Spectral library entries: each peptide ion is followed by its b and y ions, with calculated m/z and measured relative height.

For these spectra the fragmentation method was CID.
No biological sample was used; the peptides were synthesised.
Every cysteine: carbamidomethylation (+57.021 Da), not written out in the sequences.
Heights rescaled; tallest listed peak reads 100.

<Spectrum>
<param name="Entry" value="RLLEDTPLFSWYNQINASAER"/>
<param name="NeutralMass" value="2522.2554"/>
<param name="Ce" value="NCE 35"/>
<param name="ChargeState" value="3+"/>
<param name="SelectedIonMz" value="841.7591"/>
<masses>270.1924 304.1616 314.1767 364.7005 375.1987 383.2765 413.2269 462.2307 469.7689 501.7518 512.3191 533.2678 543.3031 583.2834 586.8192 627.3461 647.3107 676.3231 679.8588 719.8391 728.3937 760.3948 761.3904 793.3734 818.4119 825.4465 849.9153 882.4412 888.4534 898.4418 938.9832 948.9656 996.0047 1002.4963 1006.4791 1031.5233 1071.0004 1075.0393 1085.5990 1110.5579 1127.5424 1165.5596 1172.6310 1175.0791 1184.0845 1351.6389 1358.7103 1438.6710 1521.7737 1635.8165</masses>
<heights>1 7 2 1 14 2 1 44 6 10 12 25 10 17 5 7 86 22 19 14 29 44 60 19 31 15 4 63 21 9 100 7 23 53 4 71 3 21 24 19 4 35 16 16 3 6 16 5 6 1</heights>
<ion>"b(2)" "y(2)" "b(5) 2+" "b(6) 2+" "y(3)" "b(3)" "b(7) 2+" "y(4)" "b(8) 2+" "y(9) 2+" "b(4)" "y(5)" "b(9) 2+" "y(10) 2+" "b(10) 2+" "b(5)" "y(6)" "y(11) 2+" "b(11) 2+" "y(12) 2+" "b(6)" "y(7)" "b(12) 2+" "y(13) 2+" "b(13) 2+" "b(7)" "y(14) 2+" "b(14) 2+" "y(8)" "y(15) 2+" "b(15) 2+" "y(16) 2+" "b(16) 2+" "y(9)" "y(17) 2+" "b(17) 2+" "y(18) 2+" "b(18) 2+" "b(9)" "b(19) 2+" "y(19) 2+" "y(10)" "b(10)" "b(20) 2+" "y(20) 2+" "y(11)" "b(11)" "y(12)" "b(12)" "b(13)"</ion>
</Spectrum>

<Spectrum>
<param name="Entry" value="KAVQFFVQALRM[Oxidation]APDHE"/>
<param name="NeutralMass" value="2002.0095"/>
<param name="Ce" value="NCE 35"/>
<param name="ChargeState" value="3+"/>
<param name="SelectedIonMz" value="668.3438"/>
<masses>285.1194 299.2078 410.7394 427.2664 492.7320 497.1991 566.8293 568.2361 574.3348 592.2798 641.8141 644.8799 715.2715 718.3976 721.4032 753.9161 788.8824 802.4425 820.4716 852.9117 859.9560 871.3727 902.4460 928.4854 937.9645 948.5302 1019.5673</masses>
<heights>12 4 4 4 2 14 2 6 4 10 84 4 16 6 4 18 25 4 6 27 57 35 47 47 100 2 4</heights>
<ion>"y(2)" "b(3)" "b(7) 2+" "b(4)" "y(8) 2+" "y(4)" "b(10) 2+" "y(5)" "b(5)" "y(10) 2+" "y(11) 2+" "b(11) 2+" "y(6)" "b(12) 2+" "b(6)" "b(13) 2+" "y(13) 2+" "b(14) 2+" "b(7)" "y(14) 2+" "b(15) 2+" "y(7)" "y(15) 2+" "b(16) 2+" "y(16) 2+" "b(8)" "b(9)"</ion>
</Spectrum>

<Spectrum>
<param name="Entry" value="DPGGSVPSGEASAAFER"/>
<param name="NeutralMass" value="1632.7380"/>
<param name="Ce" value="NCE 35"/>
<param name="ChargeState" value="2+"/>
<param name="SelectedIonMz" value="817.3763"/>
<masses>327.1299 414.1619 451.2299 513.2303 522.2671 561.2647 593.3042 610.7990 680.3362 697.3151 711.3364 751.3734 759.8628 883.3792 937.4374 1024.4694 1112.4855 1121.5222 1183.5226 1220.5906 1307.6227</masses>
<heights>2 3 3 26 2 5 2 3 3 2 2 8 6 2 2 2 1 100 2 4 1</heights>
<ion>"b(4)" "b(5)" "y(3)" "b(6)" "y(4)" "y(11) 2+" "y(5)" "y(12) 2+" "y(6)" "b(8)" "y(15) 2+" "y(7)" "y(16) 2+" "b(10)" "y(9)" "y(10)" "b(13)" "y(11)" "b(14)" "y(12)" "y(13)"</ion>
</Spectrum>

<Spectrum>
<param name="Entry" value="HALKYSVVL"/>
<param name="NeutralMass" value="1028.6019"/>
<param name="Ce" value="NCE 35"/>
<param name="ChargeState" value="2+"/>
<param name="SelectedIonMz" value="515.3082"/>
<masses>209.1033 231.1703 307.1765 322.1874 350.6925 400.2267 450.2823 580.3341 613.3456 700.3777 708.4291 799.4461 821.5131 892.5502 898.5145</masses>
<heights>26 15 2 6 5 18 100 1 9 9 7 26 30 13 5</heights>
<ion>"b(2)" "y(2)" "b(5) 2+" "b(3)" "b(6) 2+" "b(7) 2+" "b(4)" "y(5)" "b(5)" "b(6)" "y(6)" "b(7)" "y(7)" "y(8)" "b(8)"</ion>
</Spectrum>

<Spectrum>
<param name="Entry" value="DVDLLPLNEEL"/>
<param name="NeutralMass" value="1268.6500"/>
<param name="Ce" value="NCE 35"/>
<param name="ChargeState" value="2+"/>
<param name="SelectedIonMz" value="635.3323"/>
<masses>330.1296 443.2137 504.2300 556.2977 617.3141 714.3668 766.4345 827.4509 880.4775 940.5350 1009.5201 1138.5626</masses>
<heights>3 11 15 71 16 100 5 5 2 1 2 3</heights>
<ion>"b(3)" "b(4)" "y(4)" "b(5)" "y(5)" "y(6)" "b(7)" "y(7)" "b(8)" "y(8)" "b(9)" "b(10)"</ion>
</Spectrum>

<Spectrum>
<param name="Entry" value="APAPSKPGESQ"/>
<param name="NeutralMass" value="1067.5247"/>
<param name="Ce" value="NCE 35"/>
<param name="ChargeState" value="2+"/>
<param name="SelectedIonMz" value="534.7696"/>
<masses>169.0972 234.1084 240.1343 276.6606 337.1870 363.1510 415.2061 420.1725 424.2191 450.7247 461.7351 499.2511 517.2253 552.3140 645.3203 706.3882 732.3522 829.4050 835.4308 900.4421 922.4629</masses>
<heights>11 6 21 2 1 2 38 2 3 36 19 43 53 8 4 5 7 100 11 30 17</heights>
<ion>"b(2)" "y(2)" "b(3)" "b(6) 2+" "b(4)" "y(3)" "y(8) 2+" "y(4)" "b(5)" "y(9) 2+" "b(10) 2+" "y(10) 2+" "y(5)" "b(6)" "y(6)" "b(8)" "y(7)" "y(8)" "b(9)" "y(9)" "b(10)"</ion>
</Spectrum>

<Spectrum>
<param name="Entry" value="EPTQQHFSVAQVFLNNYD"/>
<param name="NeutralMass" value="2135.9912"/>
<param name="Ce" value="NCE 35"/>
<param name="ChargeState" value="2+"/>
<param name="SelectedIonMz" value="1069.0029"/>
<masses>411.1510 456.2089 525.1940 627.2991 638.2780 676.8333 721.3264 750.3675 777.3728 785.3464 806.9095 841.4021 863.9310 868.3948 884.4149 905.4314 920.9525 955.4268 1002.4841 1004.4816 1012.4734 1054.4952 1083.5105 1125.5323 1182.5790 1253.5909 1269.6110 1352.6593 1416.6794 1499.7278 1553.7383 1612.8118 1681.7969 1726.8547</masses>
<heights>9 5 23 2 35 7 5 9 5 100 9 5 14 23 37 16 23 9 91 9 42 26 16 23 9 33 12 67 5 33 2 35 5 2</heights>
<ion>"y(3)" "b(4)" "y(4)" "b(11) 2+" "y(5)" "b(12) 2+" "b(6)" "b(13) 2+" "y(13) 2+" "y(6)" "b(14) 2+" "y(14) 2+" "b(15) 2+" "b(7)" "y(7)" "y(15) 2+" "b(16) 2+" "b(8)" "b(17) 2+" "y(17) 2+" "y(8)" "b(9)" "y(9)" "b(10)" "y(10)" "b(11)" "y(11)" "b(12)" "y(12)" "b(13)" "y(13)" "b(14)" "y(14)" "b(15)"</ion>
</Spectrum>

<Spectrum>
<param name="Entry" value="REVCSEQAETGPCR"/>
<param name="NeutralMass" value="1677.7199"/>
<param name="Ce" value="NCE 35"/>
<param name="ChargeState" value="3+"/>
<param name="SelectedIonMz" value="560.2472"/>
<masses>175.1190 216.6048 245.1156 273.1287 286.1510 295.6394 316.6447 335.1496 360.1607 381.1660 385.2194 395.6793 432.2024 445.1953 459.7085 480.7138 489.2238 524.2299 545.2501 590.2715 595.7590 624.2697 632.2820 647.7612 672.7961 697.2953 719.3141 752.8114 761.3246 761.8167 790.3512 889.3832 918.4098 960.4203 1089.4629</masses>
<heights>5 7 3 1 4 14 1 3 5 17 7 8 76 35 12 56 83 5 83 70 100 43 8 2 1 1 29 28 27 11 20 20 5 12 6</heights>
<ion>"y(1)" "y(3) 2+" "y(4) 2+" "b(4) 2+" "b(2)" "y(5) 2+" "b(5) 2+" "y(2)" "y(6) 2+" "b(6) 2+" "b(3)" "y(7) 2+" "y(3)" "b(7) 2+" "y(8) 2+" "b(8) 2+" "y(4)" "y(9) 2+" "b(4)" "y(5)" "b(10) 2+" "b(11) 2+" "b(5)" "y(11) 2+" "b(12) 2+" "y(12) 2+" "y(6)" "b(13) 2+" "b(6)" "y(13) 2+" "y(7)" "b(7)" "y(8)" "b(8)" "b(9)"</ion>
</Spectrum>

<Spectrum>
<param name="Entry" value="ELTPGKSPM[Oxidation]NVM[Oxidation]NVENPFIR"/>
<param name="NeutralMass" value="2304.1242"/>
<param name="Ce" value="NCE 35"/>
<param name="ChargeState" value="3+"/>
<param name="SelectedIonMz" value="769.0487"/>
<masses>243.1339 344.1816 437.7427 479.2391 494.7642 532.3242 568.2819 585.7948 617.8161 646.3671 659.3125 674.8375 713.3828 716.3340 748.3552 775.4097 796.8816 830.3895 840.3976 874.4781 887.4109 904.4451 932.9559 981.4822 988.5211 1009.4715 1032.0061 1066.0135 1071.5139 1088.5481 1135.5564 1170.5823</masses>
<heights>2 9 1 1 1 15 11 4 3 17 10 3 6 11 14 29 4 4 9 4 8 2 5 100 11 3 18 6 2 1 16 2</heights>
<ion>"b(2)" "b(3)" "y(7) 2+" "b(9) 2+" "y(8) 2+" "y(4)" "y(9) 2+" "b(11) 2+" "y(10) 2+" "y(5)" "b(12) 2+" "y(11) 2+" "b(7)" "b(13) 2+" "y(12) 2+" "y(6)" "y(13) 2+" "b(15) 2+" "y(14) 2+" "y(7)" "b(16) 2+" "y(15) 2+" "y(16) 2+" "y(17) 2+" "y(8)" "b(18) 2+" "y(18) 2+" "b(19) 2+" "b(10)" "y(19) 2+" "y(9)" "b(11)"</ion>
</Spectrum>

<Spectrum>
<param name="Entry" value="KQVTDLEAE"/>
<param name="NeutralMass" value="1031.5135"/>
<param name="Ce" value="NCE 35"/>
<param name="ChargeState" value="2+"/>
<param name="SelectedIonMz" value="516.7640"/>
<masses>148.0604 219.0975 229.1421 257.1608 286.6556 348.1401 356.2292 407.7189 443.2375 457.2769 461.2242 572.3038 576.2512 677.2988 685.3879 776.3672 814.4305 885.4677 904.4258</masses>
<heights>11 47 5 4 2 9 20 12 75 15 12 8 8 19 21 7 100 83 5</heights>
<ion>"y(1)" "y(2)" "b(4) 2+" "b(2)" "b(5) 2+" "y(3)" "b(3)" "b(7) 2+" "b(8) 2+" "b(4)" "y(4)" "b(5)" "y(5)" "y(6)" "b(6)" "y(7)" "b(7)" "b(8)" "y(8)"</ion>
</Spectrum>